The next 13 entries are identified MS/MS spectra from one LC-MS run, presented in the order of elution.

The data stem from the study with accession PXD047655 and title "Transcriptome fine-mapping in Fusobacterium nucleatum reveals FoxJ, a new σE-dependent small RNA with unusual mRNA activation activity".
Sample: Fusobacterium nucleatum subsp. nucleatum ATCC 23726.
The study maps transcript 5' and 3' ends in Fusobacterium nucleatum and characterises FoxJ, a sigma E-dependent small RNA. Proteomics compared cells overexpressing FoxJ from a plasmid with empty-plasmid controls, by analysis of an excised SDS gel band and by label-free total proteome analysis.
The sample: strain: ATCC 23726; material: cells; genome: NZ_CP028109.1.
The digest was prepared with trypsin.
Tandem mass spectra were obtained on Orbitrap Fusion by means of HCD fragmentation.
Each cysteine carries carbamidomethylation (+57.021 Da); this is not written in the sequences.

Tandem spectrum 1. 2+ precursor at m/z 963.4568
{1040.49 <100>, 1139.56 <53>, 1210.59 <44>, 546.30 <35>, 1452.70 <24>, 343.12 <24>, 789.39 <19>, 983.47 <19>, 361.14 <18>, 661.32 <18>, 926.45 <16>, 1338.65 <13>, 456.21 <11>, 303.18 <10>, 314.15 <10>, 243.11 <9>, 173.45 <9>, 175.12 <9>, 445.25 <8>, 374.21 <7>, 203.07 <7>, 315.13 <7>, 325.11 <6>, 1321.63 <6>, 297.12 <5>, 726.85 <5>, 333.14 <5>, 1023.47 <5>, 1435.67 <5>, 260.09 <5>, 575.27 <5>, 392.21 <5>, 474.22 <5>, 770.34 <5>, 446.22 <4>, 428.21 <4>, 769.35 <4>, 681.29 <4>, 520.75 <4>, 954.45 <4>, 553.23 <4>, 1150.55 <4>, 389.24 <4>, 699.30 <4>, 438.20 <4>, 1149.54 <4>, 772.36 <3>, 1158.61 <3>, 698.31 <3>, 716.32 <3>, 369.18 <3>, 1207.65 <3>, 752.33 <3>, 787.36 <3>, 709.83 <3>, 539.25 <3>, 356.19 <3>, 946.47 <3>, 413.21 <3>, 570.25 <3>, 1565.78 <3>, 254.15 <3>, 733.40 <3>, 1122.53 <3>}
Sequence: SDGTINQAVGGHQDTAAGAR
How sure: 99%
Close rivals: n/a
Bonds covered: 17 of 19
Peak assignments: 1040.49 (y11); 1139.56 (y12); 1210.59 (y13); 546.30 (y6); 1452.70 (y15); 343.12 (b4-H2O); 789.39 (y8); 983.47 (y10); 361.14 (b4); 661.32 (y7); 926.45 (y9); 1338.65 (y14); 456.21 (b5-H2O); 303.18 (y3); 314.15 (internal NQA); 243.11 (internal NQ); 175.12 (y1); 445.25 (y5); 374.21 (y4); 203.07 (b2); 1321.63 (y14-NH3); 726.85 (y15²⁺); 333.14 (a4); 1023.47 (y11-NH3); 1435.67 (y15-NH3); 260.09 (b3); 474.22 (b5); 770.34 (b8-NH3); 446.22 (a5); 769.35 (b8-H2O); 520.75 (y11²⁺); 954.45 (precursor-H2O²⁺); 699.30 (b7-NH3); 772.36 (y8-NH3); 698.31 (b7-H2O); 716.32 (b7); 787.36 (b8); 356.19 (internal INQ); 413.21 (internal NQAV); 570.25 (b6-H2O); 1565.78 (y16); 1122.53 (y12-NH3)

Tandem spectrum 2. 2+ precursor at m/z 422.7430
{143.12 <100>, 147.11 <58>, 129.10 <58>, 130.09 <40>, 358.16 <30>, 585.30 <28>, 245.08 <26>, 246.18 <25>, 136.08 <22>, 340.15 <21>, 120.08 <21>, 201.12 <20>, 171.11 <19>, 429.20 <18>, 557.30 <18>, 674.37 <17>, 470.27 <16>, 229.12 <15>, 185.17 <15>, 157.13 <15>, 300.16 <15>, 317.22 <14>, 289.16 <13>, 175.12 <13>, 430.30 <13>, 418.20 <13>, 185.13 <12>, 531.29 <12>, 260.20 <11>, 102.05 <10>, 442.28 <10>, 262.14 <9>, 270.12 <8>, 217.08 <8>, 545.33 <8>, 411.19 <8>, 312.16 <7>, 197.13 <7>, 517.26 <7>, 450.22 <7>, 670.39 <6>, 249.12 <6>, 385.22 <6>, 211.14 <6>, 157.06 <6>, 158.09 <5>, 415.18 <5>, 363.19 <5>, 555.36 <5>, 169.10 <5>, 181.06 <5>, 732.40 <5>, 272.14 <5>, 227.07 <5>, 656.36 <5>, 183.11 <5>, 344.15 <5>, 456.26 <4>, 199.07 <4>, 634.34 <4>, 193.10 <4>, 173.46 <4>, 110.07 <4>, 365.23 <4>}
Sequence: AVEDLAVK
How sure: 99%
Close rivals: n/a
Bonds covered: 6 of 7
Peak assignments: 143.12 (a2); 147.11 (y1); 129.10 (y1-H2O); 130.09 (y1-NH3); 358.16 (internal EDL); 246.18 (y2); 340.15 (internal EDL-H2O); 171.11 (b2); 429.20 (internal EDLA); 674.37 (y6); 300.16 (b3); 317.22 (y3); 430.30 (y4); 102.05 (Imm-E); 545.33 (y5); 415.18 (b4); 656.36 (y6-H2O); 344.15 (internal VED)

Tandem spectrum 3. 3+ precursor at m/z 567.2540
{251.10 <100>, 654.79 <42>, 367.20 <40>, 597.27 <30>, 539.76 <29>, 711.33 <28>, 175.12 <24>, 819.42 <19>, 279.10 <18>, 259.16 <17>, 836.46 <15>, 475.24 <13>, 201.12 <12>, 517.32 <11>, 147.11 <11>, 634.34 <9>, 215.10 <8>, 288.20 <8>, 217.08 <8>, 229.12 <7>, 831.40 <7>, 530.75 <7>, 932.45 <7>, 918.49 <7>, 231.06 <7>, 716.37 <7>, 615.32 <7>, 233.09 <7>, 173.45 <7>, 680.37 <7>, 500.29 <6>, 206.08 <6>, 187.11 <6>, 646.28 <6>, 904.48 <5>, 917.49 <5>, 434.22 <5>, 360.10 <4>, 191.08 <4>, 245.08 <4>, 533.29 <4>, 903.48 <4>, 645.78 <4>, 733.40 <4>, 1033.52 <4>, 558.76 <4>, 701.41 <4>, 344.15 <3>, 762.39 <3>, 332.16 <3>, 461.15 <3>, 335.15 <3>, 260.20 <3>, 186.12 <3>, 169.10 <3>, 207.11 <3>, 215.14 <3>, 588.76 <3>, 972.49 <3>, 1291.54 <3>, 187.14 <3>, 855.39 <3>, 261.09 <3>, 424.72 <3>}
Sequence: DYIDDETDTDSVRR
How sure: 99%
Close rivals: n/a
Bonds covered: 9 of 13
Peak assignments: 251.10 (a2); 654.79 (y11²⁺); 367.20 (y6²⁺); 597.27 (y10²⁺); 539.76 (y9²⁺); 711.33 (y12²⁺); 175.12 (y1); 279.10 (b2); 259.16 (y4²⁺); 475.24 (y8²⁺); 201.12 (internal ID-CO); 517.32 (y4); 217.08 (internal TD); 229.12 (internal ID); 831.40 (y7-NH3); 530.75 (y9-H2O²⁺); 932.45 (y8-NH3); 231.06 (internal DD); 716.37 (y6-NH3); 615.32 (y5-NH3); 500.29 (y4-NH3); 187.11 (internal SV); 646.28 (y11-NH3²⁺); 360.10 (internal DDE); 245.08 (internal DE); 645.78 (y11-H2O²⁺); 733.40 (y6); 344.15 (internal IDD); 461.15 (internal DDET); 169.10 (internal SV-H2O); 588.76 (y10-NH3²⁺); 1291.54 (y11-NH3); 261.09 (b2-H2O); 424.72 (y7²⁺)
Further peaks fit a co-eluting peptide: VDVGQTVVCR (2+), giving 215.10 (b2); 335.15 (y2); 434.22 (y3); 533.29 (y4); 634.34 (y5); 762.39 (y6); 819.42 (y7); 918.49 (y8); 1033.52 (y9)

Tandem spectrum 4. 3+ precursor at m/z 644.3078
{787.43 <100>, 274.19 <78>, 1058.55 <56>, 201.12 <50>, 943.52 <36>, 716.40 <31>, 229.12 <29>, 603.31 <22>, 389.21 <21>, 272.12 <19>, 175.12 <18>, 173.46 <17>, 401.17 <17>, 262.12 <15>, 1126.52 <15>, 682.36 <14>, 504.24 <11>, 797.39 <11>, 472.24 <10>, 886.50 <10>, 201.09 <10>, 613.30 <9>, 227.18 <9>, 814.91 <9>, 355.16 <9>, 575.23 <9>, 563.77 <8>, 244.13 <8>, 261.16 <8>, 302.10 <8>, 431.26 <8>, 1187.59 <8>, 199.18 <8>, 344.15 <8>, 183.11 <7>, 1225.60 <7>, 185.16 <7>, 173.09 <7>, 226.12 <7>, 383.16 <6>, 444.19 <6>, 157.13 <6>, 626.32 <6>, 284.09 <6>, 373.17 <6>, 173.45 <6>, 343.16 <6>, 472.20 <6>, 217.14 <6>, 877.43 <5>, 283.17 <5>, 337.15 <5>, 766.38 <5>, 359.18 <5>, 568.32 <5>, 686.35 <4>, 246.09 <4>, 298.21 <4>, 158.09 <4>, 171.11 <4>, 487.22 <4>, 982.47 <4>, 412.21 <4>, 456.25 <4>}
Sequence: EAFNMLVGSGQDGGHGLNK
How sure: 90%
Close rivals: n/a
Bonds covered: 9 of 18
Peak assignments: 1126.52 (y12); 682.36 (y7); 797.39 (y8); 201.09 (b2); 613.30 (y13²⁺); 575.23 (b5-H2O); 563.77 (y12²⁺); 244.13 (y2-NH3); 261.16 (y2); 431.26 (y4); 1225.60 (y13); 173.09 (a2); 444.19 (b4-H2O); 568.32 (y5); 982.47 (y10)

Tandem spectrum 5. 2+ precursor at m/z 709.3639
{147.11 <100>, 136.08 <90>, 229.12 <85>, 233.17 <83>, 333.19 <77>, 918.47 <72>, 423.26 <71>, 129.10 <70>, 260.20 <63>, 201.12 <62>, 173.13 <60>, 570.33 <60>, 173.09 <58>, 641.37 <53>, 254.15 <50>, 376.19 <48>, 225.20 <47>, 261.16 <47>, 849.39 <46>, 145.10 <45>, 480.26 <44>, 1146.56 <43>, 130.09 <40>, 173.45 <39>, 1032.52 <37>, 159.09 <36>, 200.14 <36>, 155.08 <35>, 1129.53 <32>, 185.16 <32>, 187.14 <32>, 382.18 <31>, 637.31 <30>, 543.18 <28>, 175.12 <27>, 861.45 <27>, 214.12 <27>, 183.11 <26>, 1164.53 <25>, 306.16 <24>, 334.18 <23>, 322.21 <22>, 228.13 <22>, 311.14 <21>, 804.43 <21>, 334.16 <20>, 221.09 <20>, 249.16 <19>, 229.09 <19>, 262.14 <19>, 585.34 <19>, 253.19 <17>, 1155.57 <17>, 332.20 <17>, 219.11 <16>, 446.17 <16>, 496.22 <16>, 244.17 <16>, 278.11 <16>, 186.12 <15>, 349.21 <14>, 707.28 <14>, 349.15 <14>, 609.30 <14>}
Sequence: ATVNNGGYAFYLK
How sure: 90%
Close rivals: n/a
Bonds covered: 11 of 12
Peak assignments: 147.11 (y1); 136.08 (Imm-Y); 918.47 (y8); 423.26 (y3); 129.10 (y1-H2O); 260.20 (y2); 570.33 (y4); 173.09 (b2); 641.37 (y5); 254.15 (b3-H2O); 145.10 (a2); 1146.56 (y10); 130.09 (y1-NH3); 1032.52 (y9); 155.08 (b2-H2O); 1129.53 (y10-NH3); 382.18 (internal YAF); 861.45 (y7); 804.43 (y6); 229.09 (internal NGG); 244.17 (a3); 278.11 (internal GGY); 349.15 (internal GGYA)

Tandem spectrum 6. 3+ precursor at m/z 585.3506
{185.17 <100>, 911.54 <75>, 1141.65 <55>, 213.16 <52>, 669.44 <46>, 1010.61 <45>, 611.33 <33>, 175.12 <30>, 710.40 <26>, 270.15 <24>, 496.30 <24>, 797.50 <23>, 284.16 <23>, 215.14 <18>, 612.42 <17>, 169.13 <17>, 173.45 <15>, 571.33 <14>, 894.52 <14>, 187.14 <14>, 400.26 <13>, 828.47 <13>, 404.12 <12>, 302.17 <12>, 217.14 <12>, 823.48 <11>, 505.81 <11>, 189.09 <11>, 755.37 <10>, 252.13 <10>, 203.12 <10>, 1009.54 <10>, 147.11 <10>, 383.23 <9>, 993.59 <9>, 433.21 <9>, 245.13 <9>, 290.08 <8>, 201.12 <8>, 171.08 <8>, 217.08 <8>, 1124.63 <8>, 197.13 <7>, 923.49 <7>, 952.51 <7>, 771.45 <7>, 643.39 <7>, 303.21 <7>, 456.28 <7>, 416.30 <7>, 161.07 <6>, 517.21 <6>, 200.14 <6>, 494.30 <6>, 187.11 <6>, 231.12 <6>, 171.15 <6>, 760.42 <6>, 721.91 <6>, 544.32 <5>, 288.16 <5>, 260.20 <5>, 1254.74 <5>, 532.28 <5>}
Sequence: LVVSTIMVNQGPVLKR
How sure: 99%
Close rivals: n/a
Bonds covered: 12 of 15
Peak assignments: 185.17 (a2); 911.54 (y8); 1141.65 (y10); 213.16 (b2); 669.44 (y6); 1010.61 (y9); 175.12 (y1); 270.15 (internal VST-H2O); 797.50 (y7); 284.16 (internal STI-H2O); 215.14 (internal TI); 612.42 (y5); 169.13 (internal PV-CO); 571.33 (y10²⁺); 894.52 (y8-NH3); 187.14 (internal TI-CO); 302.17 (internal STI); 217.14 (internal IM-CO); 505.81 (y9²⁺); 189.09 (internal ST); 203.12 (internal MV-CO); 993.59 (y9-NH3); 433.21 (internal STIM); 245.13 (internal IM); 171.08 (internal ST-H2O); 197.13 (internal PV); 771.45 (y14²⁺); 303.21 (y2); 456.28 (y8²⁺); 416.30 (y3); 200.14 (y3-NH3²⁺); 187.11 (internal VS); 231.12 (internal MV); 721.91 (y13²⁺); 288.16 (internal VST); 1254.74 (y11)
Further peaks fit a co-eluting peptide: CENITEGEIVDAIHR (3+), giving 290.08 (b2); 404.12 (b3); 496.30 (y4); 517.21 (b4); 611.33 (y5); 710.40 (y6); 823.48 (y7); 1009.54 (y9)

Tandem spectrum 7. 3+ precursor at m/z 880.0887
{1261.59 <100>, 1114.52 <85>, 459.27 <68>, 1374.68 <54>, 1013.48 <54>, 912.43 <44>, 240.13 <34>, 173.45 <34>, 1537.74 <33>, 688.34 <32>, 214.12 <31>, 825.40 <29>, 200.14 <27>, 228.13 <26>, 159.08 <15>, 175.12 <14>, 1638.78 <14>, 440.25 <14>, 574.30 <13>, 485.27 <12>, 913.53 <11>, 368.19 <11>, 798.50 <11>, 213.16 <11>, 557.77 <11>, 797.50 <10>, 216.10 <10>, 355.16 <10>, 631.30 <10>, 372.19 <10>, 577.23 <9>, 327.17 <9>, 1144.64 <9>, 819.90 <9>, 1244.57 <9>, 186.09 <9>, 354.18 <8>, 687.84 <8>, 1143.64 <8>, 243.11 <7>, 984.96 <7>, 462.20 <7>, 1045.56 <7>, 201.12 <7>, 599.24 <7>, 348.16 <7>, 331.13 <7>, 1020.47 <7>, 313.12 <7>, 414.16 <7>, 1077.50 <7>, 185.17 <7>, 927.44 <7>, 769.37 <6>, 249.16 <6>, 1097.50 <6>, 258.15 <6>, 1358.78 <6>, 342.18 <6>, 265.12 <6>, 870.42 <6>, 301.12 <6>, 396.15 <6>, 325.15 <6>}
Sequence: GTVNLNADNTTYLFTTSHNDGNLR
How sure: 99%
Close rivals: n/a
Bonds covered: 20 of 23
Peak assignments: 1261.59 (y11); 1114.52 (y10); 459.27 (y4); 1374.68 (y12); 1013.48 (y9); 912.43 (y8); 240.13 (b3-H2O); 1537.74 (y13); 688.34 (y6); 214.12 (internal VN); 825.40 (y7); 200.14 (internal NL-CO); 228.13 (internal NL); 159.08 (b2); 175.12 (y1); 1638.78 (y14); 574.30 (y5); 485.27 (b5); 557.77 (y10²⁺); 216.10 (internal NT); 355.16 (b4-NH3); 631.30 (y11²⁺); 372.19 (b4); 819.90 (y14²⁺); 1244.57 (y11-NH3); 186.09 (internal NA); 354.18 (b4-H2O); 687.84 (y12²⁺); 984.96 (y17²⁺); 201.12 (internal TV); 331.13 (internal DNT); 1020.47 (y18²⁺); 313.12 (internal DNT-H2O); 1077.50 (y19²⁺); 927.44 (y16²⁺); 769.37 (y13²⁺); 1097.50 (y10-NH3); 258.15 (b3); 342.18 (internal NLN); 265.12 (internal TY); 870.42 (y15²⁺); 301.12 (internal NAD)

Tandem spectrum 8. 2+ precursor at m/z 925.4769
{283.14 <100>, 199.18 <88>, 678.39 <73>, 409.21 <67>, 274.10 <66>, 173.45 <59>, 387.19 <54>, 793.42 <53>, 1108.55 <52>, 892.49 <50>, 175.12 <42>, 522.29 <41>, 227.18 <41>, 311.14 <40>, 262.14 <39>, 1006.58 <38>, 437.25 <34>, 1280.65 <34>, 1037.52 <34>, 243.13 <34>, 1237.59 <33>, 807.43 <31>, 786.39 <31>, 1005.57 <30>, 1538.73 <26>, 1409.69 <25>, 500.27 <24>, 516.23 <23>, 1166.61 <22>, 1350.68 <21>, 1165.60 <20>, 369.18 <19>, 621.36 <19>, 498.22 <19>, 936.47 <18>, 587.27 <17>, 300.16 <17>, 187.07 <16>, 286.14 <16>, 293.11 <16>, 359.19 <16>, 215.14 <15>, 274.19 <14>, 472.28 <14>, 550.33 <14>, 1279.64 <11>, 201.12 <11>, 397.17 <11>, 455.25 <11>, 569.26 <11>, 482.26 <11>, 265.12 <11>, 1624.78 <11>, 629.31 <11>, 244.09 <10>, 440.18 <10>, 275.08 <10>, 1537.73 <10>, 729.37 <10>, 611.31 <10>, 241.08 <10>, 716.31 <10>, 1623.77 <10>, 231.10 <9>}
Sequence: ILSGELEATEGEVIFDK
How sure: 99%
Close rivals: n/a
Bonds covered: 11 of 16
Peak assignments: 199.18 (a2); 409.21 (y3); 274.10 (internal SGE); 387.19 (internal LSGE); 1108.55 (y10); 522.29 (y4); 227.18 (b2); 262.14 (y2); 1037.52 (y9); 1237.59 (y11); 807.43 (y7); 500.27 (b5); 1350.68 (y12); 621.36 (y5); 936.47 (y8); 300.16 (internal GEL); 286.14 (internal GEV); 472.28 (a5); 482.26 (b5-H2O); 1624.78 (y15+i); 1623.77 (y15)
Further peaks fit a co-eluting peptide: FYEENCLVDQIYVR (2+), giving 175.12 (y1); 274.19 (y2); 311.14 (b2); 437.25 (y3); 440.18 (b3); 550.33 (y4); 678.39 (y5); 793.42 (y6); 892.49 (y7); 1005.57 (y8); 1165.60 (y9); 1279.64 (y10); 1537.73 (y12)

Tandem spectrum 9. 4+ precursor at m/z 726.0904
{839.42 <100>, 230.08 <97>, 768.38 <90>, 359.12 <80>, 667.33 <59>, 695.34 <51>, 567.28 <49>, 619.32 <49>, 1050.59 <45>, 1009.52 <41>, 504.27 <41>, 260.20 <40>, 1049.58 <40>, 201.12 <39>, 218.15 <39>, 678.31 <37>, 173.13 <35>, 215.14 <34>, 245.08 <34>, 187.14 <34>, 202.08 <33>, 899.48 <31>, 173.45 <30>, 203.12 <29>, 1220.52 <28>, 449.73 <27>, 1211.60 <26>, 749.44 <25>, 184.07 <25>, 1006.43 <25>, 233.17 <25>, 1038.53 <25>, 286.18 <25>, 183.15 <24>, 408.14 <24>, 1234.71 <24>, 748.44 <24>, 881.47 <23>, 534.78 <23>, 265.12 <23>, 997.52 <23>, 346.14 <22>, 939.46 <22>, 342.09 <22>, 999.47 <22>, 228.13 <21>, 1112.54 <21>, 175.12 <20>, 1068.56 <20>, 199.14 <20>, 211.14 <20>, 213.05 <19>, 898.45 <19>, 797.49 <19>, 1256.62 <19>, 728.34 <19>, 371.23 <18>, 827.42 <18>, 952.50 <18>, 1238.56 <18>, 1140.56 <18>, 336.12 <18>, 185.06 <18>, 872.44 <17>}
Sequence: NDEYGDPLINDHHAVAMGLATYDELK
How sure: 90%
Close rivals: n/a
Bonds covered: 11 of 25
Peak assignments: 839.42 (y7); 230.08 (b2); 768.38 (y6); 359.12 (b3); 667.33 (y5); 1009.52 (y9); 504.27 (y4); 260.20 (y2); 202.08 (a2); 1211.60 (y11); 286.18 (internal LAT); 408.14 (internal DEY); 342.09 (b3-NH3); 213.05 (b2-NH3); 371.23 (y3-H2O); 952.50 (y8); 1140.56 (y10); 336.12 (internal YGD)

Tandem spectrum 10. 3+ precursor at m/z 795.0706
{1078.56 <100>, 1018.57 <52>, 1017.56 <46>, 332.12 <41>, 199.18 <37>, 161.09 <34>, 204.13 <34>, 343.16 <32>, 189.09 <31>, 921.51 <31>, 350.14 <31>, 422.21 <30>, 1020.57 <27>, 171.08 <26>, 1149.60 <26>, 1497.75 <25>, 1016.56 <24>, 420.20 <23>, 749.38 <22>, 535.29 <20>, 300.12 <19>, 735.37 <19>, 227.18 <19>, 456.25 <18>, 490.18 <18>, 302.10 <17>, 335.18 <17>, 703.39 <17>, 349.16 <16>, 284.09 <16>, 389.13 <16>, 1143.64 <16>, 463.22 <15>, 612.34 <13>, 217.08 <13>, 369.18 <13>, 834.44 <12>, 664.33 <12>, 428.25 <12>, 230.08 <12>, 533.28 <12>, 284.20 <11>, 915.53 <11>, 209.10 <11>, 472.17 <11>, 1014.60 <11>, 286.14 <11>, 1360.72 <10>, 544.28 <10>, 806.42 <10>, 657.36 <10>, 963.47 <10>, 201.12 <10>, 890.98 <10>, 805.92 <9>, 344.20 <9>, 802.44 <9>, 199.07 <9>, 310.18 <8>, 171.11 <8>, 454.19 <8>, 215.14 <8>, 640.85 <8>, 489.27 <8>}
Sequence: TSEGDIGILPNHAPFVAELSMGK
How sure: 99%
Close rivals: n/a
Bonds covered: 14 of 22
Peak assignments: 1078.56 (y10); 161.09 (a2); 204.13 (y2); 343.16 (internal GDIG); 189.09 (b2); 422.21 (y4); 171.08 (b2-H2O); 1149.60 (y11); 1497.75 (y14); 420.20 (internal PNHA); 749.38 (y14²⁺); 535.29 (y5); 300.12 (b3-H2O); 735.37 (y7); 490.18 (b5); 302.10 (internal EGD); 335.18 (y3); 349.16 (internal PNH); 284.09 (internal EGD-H2O); 389.13 (internal SEGD); 834.44 (y8); 664.33 (y6); 284.20 (internal IGI); 472.17 (b5-H2O); 286.14 (internal GDI); 544.28 (internal PFVAE); 806.42 (y15²⁺+i); 657.36 (internal PFVAEL); 890.98 (y17²⁺); 805.92 (y15²⁺); 344.20 (internal PFV)

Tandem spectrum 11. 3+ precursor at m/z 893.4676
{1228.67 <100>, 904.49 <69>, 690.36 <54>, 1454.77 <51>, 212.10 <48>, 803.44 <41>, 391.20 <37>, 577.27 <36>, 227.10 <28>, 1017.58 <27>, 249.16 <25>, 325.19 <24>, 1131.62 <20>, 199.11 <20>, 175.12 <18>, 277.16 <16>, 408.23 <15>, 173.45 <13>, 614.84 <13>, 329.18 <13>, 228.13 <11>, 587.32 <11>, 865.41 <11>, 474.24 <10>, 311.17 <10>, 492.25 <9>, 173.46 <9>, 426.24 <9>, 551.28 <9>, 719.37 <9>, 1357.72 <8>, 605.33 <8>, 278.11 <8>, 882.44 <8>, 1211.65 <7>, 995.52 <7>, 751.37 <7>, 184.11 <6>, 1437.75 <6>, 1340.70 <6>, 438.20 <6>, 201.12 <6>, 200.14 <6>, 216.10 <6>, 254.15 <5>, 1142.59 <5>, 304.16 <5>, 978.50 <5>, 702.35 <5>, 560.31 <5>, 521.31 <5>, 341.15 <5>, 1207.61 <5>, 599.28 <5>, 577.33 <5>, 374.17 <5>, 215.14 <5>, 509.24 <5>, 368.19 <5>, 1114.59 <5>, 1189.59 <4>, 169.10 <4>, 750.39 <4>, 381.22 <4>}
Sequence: YLNTLYNLGTAPEPNLTILWSER
How sure: 99%
Close rivals: n/a
Bonds covered: 17 of 22
Peak assignments: 1228.67 (y10); 904.49 (y7); 690.36 (y5); 1454.77 (y12); 212.10 (internal PN); 803.44 (y6); 391.20 (b3); 577.27 (y4); 227.10 (internal PE); 1017.58 (y8); 249.16 (a2); 325.19 (internal PNL); 1131.62 (y9); 199.11 (internal PE-CO); 175.12 (y1); 277.16 (b2); 614.84 (y10²⁺); 329.18 (internal LNT); 228.13 (internal LN); 587.32 (b5-H2O); 865.41 (b7-NH3); 474.24 (b4-H2O); 311.17 (internal LNT-H2O); 492.25 (b4); 426.24 (internal PNLT); 551.28 (internal PEPNL); 719.37 (y12-NH3²⁺); 1357.72 (y11); 605.33 (b5); 278.11 (internal YN); 882.44 (b7); 1211.65 (y10-NH3); 995.52 (b8); 751.37 (b6-NH3); 184.11 (internal PN-CO); 1437.75 (y12-NH3); 438.20 (internal PEPN); 200.14 (internal LN-CO); 216.10 (internal NT); 304.16 (y2); 978.50 (b8-NH3); 341.15 (internal EPN); 1207.61 (b11-NH3); 577.33 (a5); 374.17 (b3-NH3); 215.14 (internal TL); 1114.59 (y9-NH3); 169.10 (internal AP); 750.39 (b6-H2O)

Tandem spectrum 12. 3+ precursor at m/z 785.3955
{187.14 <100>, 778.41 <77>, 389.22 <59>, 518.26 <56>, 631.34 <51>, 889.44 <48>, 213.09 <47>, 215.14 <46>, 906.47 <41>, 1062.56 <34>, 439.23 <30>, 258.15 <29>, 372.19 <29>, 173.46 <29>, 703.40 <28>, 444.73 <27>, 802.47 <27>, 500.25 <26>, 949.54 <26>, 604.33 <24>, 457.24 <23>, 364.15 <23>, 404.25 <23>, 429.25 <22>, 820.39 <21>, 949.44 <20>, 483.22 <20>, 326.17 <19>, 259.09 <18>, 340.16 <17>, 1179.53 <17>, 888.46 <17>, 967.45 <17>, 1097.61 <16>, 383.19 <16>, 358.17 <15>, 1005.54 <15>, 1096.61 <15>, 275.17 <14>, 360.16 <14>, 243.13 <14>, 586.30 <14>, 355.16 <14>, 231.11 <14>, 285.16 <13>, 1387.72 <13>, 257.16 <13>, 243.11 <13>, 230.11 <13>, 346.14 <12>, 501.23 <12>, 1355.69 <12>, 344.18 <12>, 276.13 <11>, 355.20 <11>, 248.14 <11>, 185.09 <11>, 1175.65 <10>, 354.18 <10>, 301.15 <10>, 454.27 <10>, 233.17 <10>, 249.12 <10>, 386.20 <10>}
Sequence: AGATGVFTDFPDLGVQFLENQK
How sure: 99%
Close rivals: n/a
Bonds covered: 14 of 21
Peak assignments: 778.41 (y6); 389.22 (y3); 518.26 (y4); 631.34 (y5); 889.44 (y7-NH3); 213.09 (internal PD); 215.14 (internal LE-CO); 906.47 (y7); 1062.56 (y9); 439.23 (b6-H2O); 258.15 (y2-NH3); 372.19 (y3-NH3); 444.73 (y7-H2O²⁺); 500.25 (y4-H2O); 457.24 (b6); 364.15 (internal FTD); 429.25 (a6); 820.39 (b9); 949.44 (b10-H2O); 326.17 (internal PDL); 340.16 (b5-H2O); 1179.53 (b12); 888.46 (y7-H2O); 967.45 (b10); 383.19 (internal PDLG); 358.17 (b5); 1005.54 (y8); 275.17 (y2); 360.16 (internal DFP); 243.13 (internal LE); 586.30 (b7-H2O); 231.11 (internal FT-H2O); 285.16 (internal GVQ); 1387.72 (y12); 257.16 (y2-H2O); 243.11 (internal NQ); 230.11 (internal GAT); 346.14 (internal FTD-H2O); 501.23 (y4-NH3); 276.13 (internal QF); 248.14 (internal QF-CO); 185.09 (internal PD-CO); 1175.65 (y10); 301.15 (b4); 249.12 (internal FT)

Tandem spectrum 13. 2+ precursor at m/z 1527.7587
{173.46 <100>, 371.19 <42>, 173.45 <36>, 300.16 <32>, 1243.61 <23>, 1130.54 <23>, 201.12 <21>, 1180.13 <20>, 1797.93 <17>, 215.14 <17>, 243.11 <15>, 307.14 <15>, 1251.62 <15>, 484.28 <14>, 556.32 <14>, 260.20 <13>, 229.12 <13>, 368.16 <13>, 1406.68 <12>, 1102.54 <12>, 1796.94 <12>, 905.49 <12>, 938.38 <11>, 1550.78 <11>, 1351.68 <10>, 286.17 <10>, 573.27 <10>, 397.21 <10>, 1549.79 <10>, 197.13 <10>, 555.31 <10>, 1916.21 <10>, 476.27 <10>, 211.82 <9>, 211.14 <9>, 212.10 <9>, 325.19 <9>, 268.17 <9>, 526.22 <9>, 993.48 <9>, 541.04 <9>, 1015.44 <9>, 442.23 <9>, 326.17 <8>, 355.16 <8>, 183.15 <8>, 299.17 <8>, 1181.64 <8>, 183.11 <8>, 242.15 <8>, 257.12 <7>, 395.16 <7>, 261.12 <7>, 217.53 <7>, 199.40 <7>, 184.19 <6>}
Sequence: DLAAIAMSYGHIYVAQVSMGANQQQFIK
How sure: 90%
Close rivals: n/a
Bonds covered: 13 of 27
Peak assignments: 371.19 (b4); 300.16 (b3); 1243.61 (b12); 1130.54 (b11); 201.12 (a2); 243.11 (internal GAN); 1251.62 (y11); 484.28 (b5); 260.20 (y2); 229.12 (b2); 1406.68 (b13); 1102.54 (a11); 905.49 (y7); 1549.79 (y14); 555.31 (b6); 993.48 (b10); 299.17 (internal VAQ)